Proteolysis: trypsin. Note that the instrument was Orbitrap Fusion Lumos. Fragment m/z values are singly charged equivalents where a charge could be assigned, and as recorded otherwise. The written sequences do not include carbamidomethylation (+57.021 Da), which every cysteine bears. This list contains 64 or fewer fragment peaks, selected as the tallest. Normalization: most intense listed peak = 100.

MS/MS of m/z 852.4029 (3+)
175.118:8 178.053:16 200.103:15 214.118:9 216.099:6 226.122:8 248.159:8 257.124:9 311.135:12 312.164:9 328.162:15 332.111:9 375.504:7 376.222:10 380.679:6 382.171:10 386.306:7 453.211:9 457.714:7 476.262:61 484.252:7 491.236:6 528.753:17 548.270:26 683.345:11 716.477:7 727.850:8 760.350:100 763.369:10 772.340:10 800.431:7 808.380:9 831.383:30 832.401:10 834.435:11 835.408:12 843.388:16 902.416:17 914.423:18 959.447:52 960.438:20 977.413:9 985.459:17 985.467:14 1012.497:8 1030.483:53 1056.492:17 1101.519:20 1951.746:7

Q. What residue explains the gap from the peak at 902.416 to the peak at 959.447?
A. Gap: 57.031 | Match: glycine (G) | Residue mass: 57.021

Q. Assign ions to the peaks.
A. {"QA internal": 200.103, "AAA internal": 214.118, "y(2)": 248.159, "QQ internal": 257.124, "AQQ internal": 328.162, "SED internal": 332.111, "y(4)": 376.222, "y(8)^2": 380.679, "y(6)": 548.270, "y(8)": 760.350, "b(8)": 772.340, "y(9)": 831.383, "b(9)": 843.388, "y(10)": 902.416, "b(10)": 914.423, "y(11)": 959.447, "b(11)": 985.459, "y(12)": 1030.483, "b(12)": 1056.492, "y(13)": 1101.519}

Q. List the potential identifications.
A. LASEDAGQAAAAAAQQAAGAAPDGDGATK
Confidence: confident
Other possibilities: none close

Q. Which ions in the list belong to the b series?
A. b8, b9, b10, b11 and b12.